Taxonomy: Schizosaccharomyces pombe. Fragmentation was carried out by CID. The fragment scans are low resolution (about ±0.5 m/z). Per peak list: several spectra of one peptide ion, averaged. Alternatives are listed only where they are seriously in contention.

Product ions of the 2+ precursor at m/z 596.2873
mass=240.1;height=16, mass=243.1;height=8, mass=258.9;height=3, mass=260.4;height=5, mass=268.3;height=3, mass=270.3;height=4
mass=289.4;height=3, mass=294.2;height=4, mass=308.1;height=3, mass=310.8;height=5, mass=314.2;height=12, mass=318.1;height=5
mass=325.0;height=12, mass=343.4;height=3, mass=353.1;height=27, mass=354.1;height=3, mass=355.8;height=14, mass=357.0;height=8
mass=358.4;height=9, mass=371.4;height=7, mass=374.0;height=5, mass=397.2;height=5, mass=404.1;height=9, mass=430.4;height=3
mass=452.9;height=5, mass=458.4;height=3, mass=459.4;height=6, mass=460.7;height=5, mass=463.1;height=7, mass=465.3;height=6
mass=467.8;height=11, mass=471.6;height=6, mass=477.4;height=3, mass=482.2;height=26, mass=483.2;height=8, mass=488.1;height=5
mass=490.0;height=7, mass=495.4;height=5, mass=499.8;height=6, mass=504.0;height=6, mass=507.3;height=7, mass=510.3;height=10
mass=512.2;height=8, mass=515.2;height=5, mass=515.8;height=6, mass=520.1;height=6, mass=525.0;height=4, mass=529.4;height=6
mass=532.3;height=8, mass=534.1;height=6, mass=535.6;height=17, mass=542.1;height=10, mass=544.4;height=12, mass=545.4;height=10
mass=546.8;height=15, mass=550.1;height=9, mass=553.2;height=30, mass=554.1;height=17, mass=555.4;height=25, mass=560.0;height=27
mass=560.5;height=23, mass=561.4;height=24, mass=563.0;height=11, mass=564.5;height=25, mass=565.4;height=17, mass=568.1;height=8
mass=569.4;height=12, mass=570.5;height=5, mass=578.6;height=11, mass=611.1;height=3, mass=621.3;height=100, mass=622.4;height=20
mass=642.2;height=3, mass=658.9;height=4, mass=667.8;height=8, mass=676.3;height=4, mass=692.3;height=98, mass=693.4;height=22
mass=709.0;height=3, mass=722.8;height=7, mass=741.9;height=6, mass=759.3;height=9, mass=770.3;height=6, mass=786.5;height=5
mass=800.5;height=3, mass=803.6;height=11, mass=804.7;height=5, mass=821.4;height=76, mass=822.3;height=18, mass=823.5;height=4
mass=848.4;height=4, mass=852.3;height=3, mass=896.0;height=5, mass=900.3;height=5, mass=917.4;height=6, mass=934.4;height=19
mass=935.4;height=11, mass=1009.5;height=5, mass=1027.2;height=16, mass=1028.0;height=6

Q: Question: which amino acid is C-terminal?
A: Residue: lysine (K).

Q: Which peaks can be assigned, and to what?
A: y4 404.1 | y6 621.3 | y7 692.3 | y8 821.4 | y9 934.4 | y9^2+ 467.8 | y9-NH3 917.4 | b2-H2O 240.1 | b3-H2O 353.1 | b4-H2O 482.2 | b5-H2O 553.2 | b7-H2O 770.3 | y6 isotope 622.4 | y7 isotope 693.4 | y8 isotope 822.3 | y9 isotope 935.4

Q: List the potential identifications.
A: EQIEAGC[Carbamidomethyl]SGLK
Reliability: near certain, 99%